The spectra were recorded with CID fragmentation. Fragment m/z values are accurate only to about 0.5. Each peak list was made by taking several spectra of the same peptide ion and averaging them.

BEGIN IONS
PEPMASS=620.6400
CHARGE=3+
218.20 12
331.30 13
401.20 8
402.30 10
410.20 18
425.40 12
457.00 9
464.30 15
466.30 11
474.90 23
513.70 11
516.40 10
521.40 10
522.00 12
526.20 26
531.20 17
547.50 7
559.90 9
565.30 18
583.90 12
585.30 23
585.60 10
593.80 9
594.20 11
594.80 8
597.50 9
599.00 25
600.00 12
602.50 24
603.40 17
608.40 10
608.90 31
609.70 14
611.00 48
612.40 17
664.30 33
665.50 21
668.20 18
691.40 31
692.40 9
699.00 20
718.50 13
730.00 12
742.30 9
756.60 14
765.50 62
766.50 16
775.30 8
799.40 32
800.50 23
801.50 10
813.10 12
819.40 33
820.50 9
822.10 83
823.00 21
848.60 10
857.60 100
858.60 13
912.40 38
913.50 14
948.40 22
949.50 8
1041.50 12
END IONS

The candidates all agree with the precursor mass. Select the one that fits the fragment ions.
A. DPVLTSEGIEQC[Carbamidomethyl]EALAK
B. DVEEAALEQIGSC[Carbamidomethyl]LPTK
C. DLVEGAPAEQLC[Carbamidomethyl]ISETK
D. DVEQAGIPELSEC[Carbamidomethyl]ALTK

Option: A; peptide: DPVLTSEGIEQC[Carbamidomethyl]EALAK.

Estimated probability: 99%
Ion assignments: y2 (218.20); y3 (331.30); y4 (402.30); y6 (691.40); y7 (819.40); y7 2+ (410.20); y8 (948.40); y8 2+ (474.90); y10 2+ (559.90); y13 2+ (718.50); y14 2+ (775.30); b5 (526.20); b7 (742.30); b8 (799.40); b9 (912.40); b10 (1041.50); b10 2+ (521.40); b13 2+ (730.00); b14 2+ (765.50); b15 2+ (822.10); b16 2+ (857.60); y5 or y9 2+ (531.20); b11 2+ or a6 (585.30); y6 M+1 (692.40); y7 M+1 (820.50); b9 M+1 (913.50); y8 M+1 (949.50)